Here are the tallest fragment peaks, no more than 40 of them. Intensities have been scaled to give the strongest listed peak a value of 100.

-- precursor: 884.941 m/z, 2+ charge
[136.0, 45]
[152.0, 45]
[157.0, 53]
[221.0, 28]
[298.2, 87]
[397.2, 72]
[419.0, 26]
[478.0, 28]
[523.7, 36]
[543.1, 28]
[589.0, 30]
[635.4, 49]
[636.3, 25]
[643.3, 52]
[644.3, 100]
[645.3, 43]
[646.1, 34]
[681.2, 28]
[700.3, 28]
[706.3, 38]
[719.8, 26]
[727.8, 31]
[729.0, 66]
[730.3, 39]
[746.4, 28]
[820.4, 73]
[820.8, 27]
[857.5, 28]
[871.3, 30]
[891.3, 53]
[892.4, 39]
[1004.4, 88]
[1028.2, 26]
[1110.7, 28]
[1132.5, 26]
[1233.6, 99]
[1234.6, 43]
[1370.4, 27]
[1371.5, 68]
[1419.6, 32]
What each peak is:
  136.0 immonium Y
  221.0 b2
  419.0 b4-18
  635.4 y5
  636.3 y5 13C
  706.3 y6
  820.4 y7
  891.3 y8
  1004.4 y9
  1132.5 y10
  1233.6 y11
  1234.6 y11 13C
  1419.6 y13
Proposed peptide: GYESVTQLANAPDYIK
P(correct): 50%
Also possible: GYESVTQIANAPDYIK, 50%
Precursor neutral mass: 1767.867 Da

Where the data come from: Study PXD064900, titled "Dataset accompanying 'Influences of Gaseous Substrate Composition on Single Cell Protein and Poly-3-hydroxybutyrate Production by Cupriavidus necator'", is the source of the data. This sample is of Cupriavidus necator H16 origin. Conditions of this sample: strain: H16 (ATCC 17699); material: cell pellet; medium: defined minimal medium DSM 55 modified. The protease used was trypsin. Instrument = Orbitrap Fusion Lumos. The fragment scans are low resolution (about ±0.5 m/z).